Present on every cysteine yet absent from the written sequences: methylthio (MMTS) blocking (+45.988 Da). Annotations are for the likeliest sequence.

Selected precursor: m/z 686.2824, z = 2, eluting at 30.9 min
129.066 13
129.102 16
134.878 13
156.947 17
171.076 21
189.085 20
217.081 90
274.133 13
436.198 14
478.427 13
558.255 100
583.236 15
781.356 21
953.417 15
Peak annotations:
mz,ion
436.198,y4
583.236,y5
953.417,y9
217.081,b2
129.102,y1-H2O
189.085,a2
Interpretation: TDSDGDVVM[Oxidation]SDSK
Match confidence: high
Modifications: oxidation on M9; Explained intensity: 45%; Cleavages seen: 4 of 12; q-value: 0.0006; Species: Saccharomyces cerevisiae; Measured neutral mass: 1370.550 Da; Order not shown by the fragments: T1-D2, S3-D4, G5-V8, S10-K13

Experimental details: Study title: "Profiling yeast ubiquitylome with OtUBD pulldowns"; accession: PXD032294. The analysed material came from Saccharomyces cerevisiae. Sample details: material: whole cell lysate, affinity pulldown eluate; medium: YPD; time: mid-exponential phase. The proteins underwent trypsin digestion. Instrument = Q Exactive.